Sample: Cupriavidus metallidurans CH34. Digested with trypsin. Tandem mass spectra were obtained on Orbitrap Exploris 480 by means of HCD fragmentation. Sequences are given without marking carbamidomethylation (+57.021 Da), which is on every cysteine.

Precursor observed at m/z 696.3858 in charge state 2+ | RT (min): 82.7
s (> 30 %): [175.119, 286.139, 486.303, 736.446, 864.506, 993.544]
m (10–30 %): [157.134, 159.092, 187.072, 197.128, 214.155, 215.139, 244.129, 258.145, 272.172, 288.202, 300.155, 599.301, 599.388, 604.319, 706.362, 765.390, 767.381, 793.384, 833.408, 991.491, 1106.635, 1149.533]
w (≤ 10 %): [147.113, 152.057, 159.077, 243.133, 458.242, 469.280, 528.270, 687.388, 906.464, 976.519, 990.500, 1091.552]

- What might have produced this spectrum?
  DGLLEQHIPTIR
Conf.: near certain, 99%

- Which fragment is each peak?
  175.119 is y1; 288.202 is y2; 486.303 is y4; 599.388 is y5; 736.446 is y6; 864.506 is y7; 993.544 is y8; 1106.635 is y9; 286.139 is b3; 528.270 is b5; 793.384 is b7; 906.464 is b8; 469.280 is y4-NH3; 976.519 is y8-NH3; 258.145 is a3; 765.390 is a7; 687.388 is p-H2O++; 197.128 is int(TI-H2O); 215.139 is int(TI); 243.133 is int(LE)

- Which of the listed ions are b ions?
  b3, b5, b7 and b8.